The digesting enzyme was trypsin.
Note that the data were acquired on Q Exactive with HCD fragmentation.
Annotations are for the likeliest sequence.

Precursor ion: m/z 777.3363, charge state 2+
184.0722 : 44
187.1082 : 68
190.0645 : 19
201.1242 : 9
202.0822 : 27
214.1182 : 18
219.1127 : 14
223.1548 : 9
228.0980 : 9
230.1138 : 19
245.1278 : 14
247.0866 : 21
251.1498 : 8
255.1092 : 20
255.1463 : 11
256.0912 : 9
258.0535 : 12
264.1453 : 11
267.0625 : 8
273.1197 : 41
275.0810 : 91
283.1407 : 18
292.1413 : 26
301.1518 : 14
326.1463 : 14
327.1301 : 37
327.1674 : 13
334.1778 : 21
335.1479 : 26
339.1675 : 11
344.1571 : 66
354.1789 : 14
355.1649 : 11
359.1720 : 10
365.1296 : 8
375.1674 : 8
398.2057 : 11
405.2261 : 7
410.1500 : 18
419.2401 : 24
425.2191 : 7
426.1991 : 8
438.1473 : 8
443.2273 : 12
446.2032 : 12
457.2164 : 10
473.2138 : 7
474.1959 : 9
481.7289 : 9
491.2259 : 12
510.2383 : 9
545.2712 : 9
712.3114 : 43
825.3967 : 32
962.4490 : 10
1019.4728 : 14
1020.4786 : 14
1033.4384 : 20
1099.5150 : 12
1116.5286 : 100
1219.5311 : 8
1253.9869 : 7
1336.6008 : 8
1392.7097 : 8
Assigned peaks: y2 (335.1479), y5 (712.3114), y6 (825.3967), y7 (962.4490), y7++ (481.7289), y8 (1019.4728), y8++ (510.2383), y9 (1116.5286), y11 (1336.6008), b2 (275.0810), b3 (438.1473), b10 (1219.5311), y7-NH3++ (473.2138), y9-NH3 (1099.5150), a1 (190.0645), a2 (247.0866), a3 (410.1500), int PGH (292.1413), int GYPG (375.1674), int PGHL (405.2261), y8 isotope (1020.4786)
Putative peptide: (cam)-C(cam)GYPGHLTFEC(cam)R (very likely)
Modified residues: carbamidomethylation on the N-terminus, carbamidomethylation on C1 and carbamidomethylation on C11
Matched intensity: 40%
Backbone bonds with an ion: 8 of 11
Source protein: Protein SREK1IP1 (SREK1IP1, Q8N9Q2)
Position in protein: 18-29